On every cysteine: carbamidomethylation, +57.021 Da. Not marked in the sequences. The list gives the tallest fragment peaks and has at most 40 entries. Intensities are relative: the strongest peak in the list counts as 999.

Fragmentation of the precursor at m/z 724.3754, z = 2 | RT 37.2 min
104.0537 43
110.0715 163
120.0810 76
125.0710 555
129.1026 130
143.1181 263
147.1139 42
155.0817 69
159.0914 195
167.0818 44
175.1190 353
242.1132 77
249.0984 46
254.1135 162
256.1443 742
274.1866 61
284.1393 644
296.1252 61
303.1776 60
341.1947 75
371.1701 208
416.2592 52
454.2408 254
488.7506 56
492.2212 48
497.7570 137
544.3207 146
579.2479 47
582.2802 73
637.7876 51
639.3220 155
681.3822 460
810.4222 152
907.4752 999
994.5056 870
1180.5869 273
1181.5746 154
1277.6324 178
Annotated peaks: y1 +R at 175.1190, y2 +Q at 303.1776, y3 +L at 416.2592, y4 +Q at 544.3207, y5 +H at 681.3822, y6 +E at 810.4222, y7 +P at 907.4752, y8 +S at 994.5056, y8++ at 497.7570, y9 +W at 1180.5869, y10 +P at 1277.6324, y10++ at 639.3220, b4 at 454.2408, y8-H2O++ at 488.7506, y9-NH3++ at 582.2802, a2 at 143.1181, int(PW-CO) at 256.1443, int(PW) at 284.1393, int(PWS) at 371.1701, int(PEHQ) at 492.2212, imm(H) at 110.0715, imm(W) at 159.0914
Peptide call: AVPWSPEHQLQR
Assignment confidence: 99%
Elemental formula: C65H98N20O18
Share of listed intensity explained: 79%
Organism: Homo sapiens
Neutral mass: 1446.736 Da
Specificity: one end was not made by the enzyme
Residues whose order the peaks leave open: A1-V2

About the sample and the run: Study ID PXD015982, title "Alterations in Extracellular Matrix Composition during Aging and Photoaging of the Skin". Biological source: Homo sapiens. Cryo-milled skin was extracted step-wise into a cellular fraction (NaCl/CHAPS), a soluble ECM fraction (chaotrope) and an insoluble ECM fraction (CNBr digest). Each fraction was digested by FASP with trypsin and analysed by nanoLC C18 120-min gradient on an LTQ Orbitrap Velos with top-20 CID. Sample conditions: material: skin, forearm (sun-exposed); extract: cellular fraction (NaCl/CHAPS). Proteins were digested with trypsin. Recorded on LTQ Orbitrap Velos.